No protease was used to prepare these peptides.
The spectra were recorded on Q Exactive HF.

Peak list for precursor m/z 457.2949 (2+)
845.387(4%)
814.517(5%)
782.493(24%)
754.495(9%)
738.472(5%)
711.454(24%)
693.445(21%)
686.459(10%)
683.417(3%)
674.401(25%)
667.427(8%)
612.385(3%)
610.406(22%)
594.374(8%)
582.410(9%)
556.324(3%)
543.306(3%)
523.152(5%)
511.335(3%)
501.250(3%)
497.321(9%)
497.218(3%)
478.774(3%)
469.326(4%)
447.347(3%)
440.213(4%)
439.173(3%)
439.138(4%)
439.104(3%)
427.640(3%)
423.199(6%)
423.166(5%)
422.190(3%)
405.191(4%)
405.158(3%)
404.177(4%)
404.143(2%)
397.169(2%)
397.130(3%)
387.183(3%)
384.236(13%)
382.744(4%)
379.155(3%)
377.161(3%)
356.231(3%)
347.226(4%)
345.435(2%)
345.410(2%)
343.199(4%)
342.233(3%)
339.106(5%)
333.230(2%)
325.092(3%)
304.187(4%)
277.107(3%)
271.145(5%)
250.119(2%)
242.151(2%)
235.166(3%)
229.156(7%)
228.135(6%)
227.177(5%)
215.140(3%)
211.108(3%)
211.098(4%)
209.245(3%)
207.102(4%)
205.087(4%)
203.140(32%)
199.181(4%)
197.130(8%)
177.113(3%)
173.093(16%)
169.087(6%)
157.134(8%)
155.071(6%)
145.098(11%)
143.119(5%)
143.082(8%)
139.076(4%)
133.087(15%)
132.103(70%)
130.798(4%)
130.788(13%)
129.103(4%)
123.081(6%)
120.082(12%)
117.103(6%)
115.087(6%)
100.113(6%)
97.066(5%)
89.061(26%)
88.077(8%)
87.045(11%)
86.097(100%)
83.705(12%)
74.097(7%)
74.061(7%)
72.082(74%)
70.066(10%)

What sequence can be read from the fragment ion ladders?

The precursor ion at m/z 457.2949 carries charge 2+, so its neutral mass is 912.575 Da.

The y series is read from the C-terminus and starts from water plus a proton (19.018):
y1 132.103: +113.085 = L/I
y2 203.140: +71.037 = A
y3 304.187: +101.047 = T
y(n) 686.459: +382.272 = a gap (residues unknown)
y(n) 814.517: +128.058 = Q
From the final y ion to the whole peptide (MH+): 99.07 = V

b ladder as read from the N-terminus, with a proton (1.007) as the base:
b2 228.135: +227.128 = maybe A + R, or L/I + N, or Q + V; order not shown
b3 384.236: +156.101 = R
b4 497.321: +113.085 = L/I
b5 610.406: +113.085 = L/I
b6 711.454: +101.048 = T
b7 782.493: +71.039 = A
The last b ion falls 113.08 short of MH+ minus water, which corresponds to L/I

Sequence matched: VQRILTAL (theoretical mass 912.576 Da). Caveat: nothing in these steps tells L from I.

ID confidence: 99%
Annotation: 72.082 imm(V) | 74.061 imm(T) | 86.097 imm(L/I) | 132.103 y1 | 145.098 internal TA-28 | 173.093 internal TA | 197.130 internal LT-18 | 199.181 internal IL-28 | 203.140 y2 | 211.108 b2-17 | 215.140 internal LT | 227.177 internal IL | 228.135 b2 | 304.187 y3 | 347.226 b6-18^2 | 356.231 b6^2 | 382.744 b7-18^2 | 384.236 b3 | 469.326 a4 | 497.321 b4 | 511.335 internal QRIL | 582.410 a5 | 610.406 b5 | 686.459 y6 | 693.445 b6-18 | 711.454 b6 | 754.495 a7 | 782.493 b7 | 814.517 y7